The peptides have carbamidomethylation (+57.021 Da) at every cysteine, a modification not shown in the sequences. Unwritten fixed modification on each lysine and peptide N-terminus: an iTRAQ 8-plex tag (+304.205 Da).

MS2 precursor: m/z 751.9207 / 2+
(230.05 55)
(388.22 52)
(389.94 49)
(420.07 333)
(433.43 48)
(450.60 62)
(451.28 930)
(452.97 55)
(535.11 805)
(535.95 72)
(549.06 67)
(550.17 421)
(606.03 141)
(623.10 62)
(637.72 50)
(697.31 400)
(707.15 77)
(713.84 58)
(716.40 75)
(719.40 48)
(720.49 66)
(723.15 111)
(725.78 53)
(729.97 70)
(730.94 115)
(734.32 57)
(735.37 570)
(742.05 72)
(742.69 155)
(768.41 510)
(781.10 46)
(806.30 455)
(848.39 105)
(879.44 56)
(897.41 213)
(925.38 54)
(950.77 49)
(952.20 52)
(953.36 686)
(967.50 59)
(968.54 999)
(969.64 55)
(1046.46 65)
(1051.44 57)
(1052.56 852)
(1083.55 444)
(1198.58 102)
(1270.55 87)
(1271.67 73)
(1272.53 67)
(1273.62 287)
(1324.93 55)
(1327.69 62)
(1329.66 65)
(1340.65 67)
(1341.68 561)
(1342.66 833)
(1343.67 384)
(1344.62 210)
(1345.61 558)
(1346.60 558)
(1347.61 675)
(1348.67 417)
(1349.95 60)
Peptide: DDAEAFVK [firm]
Modified residues: only the fixed ones | Chemical formula: C53[13C]14H107N15[15N]2O21 | Calculated monoisotopic mass: 1501.8238 Da | Matched intensity: 54% | Backbone bonds with an ion: 7 of 7 | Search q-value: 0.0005
Ion assignments:
(230.05 55) unassigned
(388.22 52) unassigned
(389.94 49) unassigned
(420.07 333) b1
(433.43 48) unassigned
(450.60 62) unassigned
(451.28 930) y1
(452.97 55) unassigned
(535.11 805) b2
(535.95 72) b2 iso1
(549.06 67) unassigned
(550.17 421) y2
(606.03 141) b3
(623.10 62) unassigned
(637.72 50) unassigned
(697.31 400) y3
(707.15 77) unassigned
(713.84 58) unassigned
(716.40 75) unassigned
(719.40 48) unassigned
(720.49 66) unassigned
(723.15 111) unassigned
(725.78 53) unassigned
(729.97 70) unassigned
(730.94 115) unassigned
(734.32 57) unassigned
(735.37 570) b4
(742.05 72) unassigned
(742.69 155) parent-H2O^2
(768.41 510) y4
(781.10 46) unassigned
(806.30 455) b5
(848.39 105) unassigned
(879.44 56) y5-H2O
(897.41 213) y5
(925.38 54) a6
(950.77 49) unassigned
(952.20 52) unassigned
(953.36 686) b6
(967.50 59) unassigned
(968.54 999) y6
(969.64 55) y6 iso1
(1046.46 65) unassigned
(1051.44 57) unassigned
(1052.56 852) b7
(1083.55 444) y7
(1198.58 102) unassigned
(1270.55 87) unassigned
(1271.67 73) unassigned
(1272.53 67) unassigned
(1273.62 287) unassigned
(1324.93 55) unassigned
(1327.69 62) unassigned
(1329.66 65) unassigned
(1340.65 67) unassigned
(1341.68 561) unassigned
(1342.66 833) unassigned
(1343.67 384) unassigned
(1344.62 210) unassigned
(1345.61 558) unassigned
(1346.60 558) unassigned
(1347.61 675) unassigned
(1348.67 417) unassigned
(1349.95 60) unassigned

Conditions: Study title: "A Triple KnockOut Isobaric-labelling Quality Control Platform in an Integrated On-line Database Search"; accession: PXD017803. Species: Saccharomyces cerevisiae. The digesting enzyme was trypsin. Peptide fragmentation: CID. Low-resolution MS/MS; allow 0.5 m/z on fragment masses.